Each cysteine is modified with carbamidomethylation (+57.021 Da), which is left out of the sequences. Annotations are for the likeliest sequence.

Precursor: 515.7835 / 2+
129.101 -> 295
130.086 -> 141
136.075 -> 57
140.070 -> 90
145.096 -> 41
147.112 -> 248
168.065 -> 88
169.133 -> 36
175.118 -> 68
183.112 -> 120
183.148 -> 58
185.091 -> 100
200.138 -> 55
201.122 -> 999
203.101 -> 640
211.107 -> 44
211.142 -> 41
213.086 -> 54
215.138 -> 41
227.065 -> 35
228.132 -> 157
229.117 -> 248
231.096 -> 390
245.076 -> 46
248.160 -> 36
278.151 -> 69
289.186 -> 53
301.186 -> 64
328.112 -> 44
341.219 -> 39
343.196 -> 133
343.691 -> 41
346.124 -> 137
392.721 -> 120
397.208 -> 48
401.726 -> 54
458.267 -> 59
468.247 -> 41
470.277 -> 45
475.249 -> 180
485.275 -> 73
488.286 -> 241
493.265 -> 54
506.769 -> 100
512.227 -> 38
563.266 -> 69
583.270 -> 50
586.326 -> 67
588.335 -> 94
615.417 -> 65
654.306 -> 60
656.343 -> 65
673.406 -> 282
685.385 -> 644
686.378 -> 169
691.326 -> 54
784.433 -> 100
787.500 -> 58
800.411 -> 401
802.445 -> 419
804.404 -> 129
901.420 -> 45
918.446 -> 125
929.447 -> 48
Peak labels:
y1	147.112
y2	278.151
y4	488.286
y6	673.406
y7	802.445
y7^2	401.726
y8^2	458.267
b2	229.117
y1-H2O	129.101
y1-NH3	130.086
y4-H2O	470.277
y7-H2O	784.433
y7-H2O^2	392.721
b2-H2O	211.107
a2	201.122
Putative peptide: DLEGKPLMK
Confidence: confident, 99%
Elemental formula: C45H79N11O14S; Calculated monoisotopic mass: 1029.5529 Da; Error: -0.4 ppm; Matched intensity: 39%; From protein: Elongation factor 2 (eef-2, P29691); Location: 323-331; Taxon: Caenorhabditis elegans; Observed mass: 1029.552 Da; Order not fixed by the main ion series: G4-K5, P6-L7

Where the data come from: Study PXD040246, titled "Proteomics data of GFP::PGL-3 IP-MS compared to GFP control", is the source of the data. Sampled organism(s): Caenorhabditis elegans. Sample conditions: material: embryos; treatment: heat stress (26 °C); extract: GFP-Trap immunoprecipitation. Proteolysis was carried out with trypsin. Mass spectrometer: Orbitrap Exploris 480. Fragmentation method: HCD.